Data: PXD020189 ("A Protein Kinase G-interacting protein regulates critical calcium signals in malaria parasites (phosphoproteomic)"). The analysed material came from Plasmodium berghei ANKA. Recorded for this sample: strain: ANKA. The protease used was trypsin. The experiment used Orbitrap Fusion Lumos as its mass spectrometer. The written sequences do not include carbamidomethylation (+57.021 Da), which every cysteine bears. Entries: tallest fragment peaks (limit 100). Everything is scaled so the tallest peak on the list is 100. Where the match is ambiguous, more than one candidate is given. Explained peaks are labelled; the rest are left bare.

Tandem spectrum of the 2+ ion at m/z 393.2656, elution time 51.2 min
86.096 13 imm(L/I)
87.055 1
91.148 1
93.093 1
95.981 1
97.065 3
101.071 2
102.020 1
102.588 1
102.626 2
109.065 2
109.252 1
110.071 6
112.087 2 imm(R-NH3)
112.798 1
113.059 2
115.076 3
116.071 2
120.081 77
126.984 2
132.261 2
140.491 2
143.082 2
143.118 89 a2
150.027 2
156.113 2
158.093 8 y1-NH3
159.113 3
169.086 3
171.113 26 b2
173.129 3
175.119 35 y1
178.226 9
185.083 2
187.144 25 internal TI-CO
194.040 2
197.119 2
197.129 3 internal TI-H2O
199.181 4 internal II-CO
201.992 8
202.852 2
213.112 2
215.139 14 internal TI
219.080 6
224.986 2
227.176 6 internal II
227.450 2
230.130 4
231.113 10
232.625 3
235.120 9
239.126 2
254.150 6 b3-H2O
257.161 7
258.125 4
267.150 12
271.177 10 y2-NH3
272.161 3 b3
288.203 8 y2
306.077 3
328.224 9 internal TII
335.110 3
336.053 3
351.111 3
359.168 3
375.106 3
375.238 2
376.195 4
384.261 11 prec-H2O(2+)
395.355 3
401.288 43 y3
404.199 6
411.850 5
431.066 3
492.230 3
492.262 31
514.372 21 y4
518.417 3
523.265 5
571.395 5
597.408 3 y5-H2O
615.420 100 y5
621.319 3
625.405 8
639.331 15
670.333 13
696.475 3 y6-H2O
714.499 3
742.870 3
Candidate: AVTIILR
Posterior probability: 0.50
Competing matches: AVTLLIR, probability 0.50
I/L variants: identical fragment masses.
Observed mass: 784.517 Da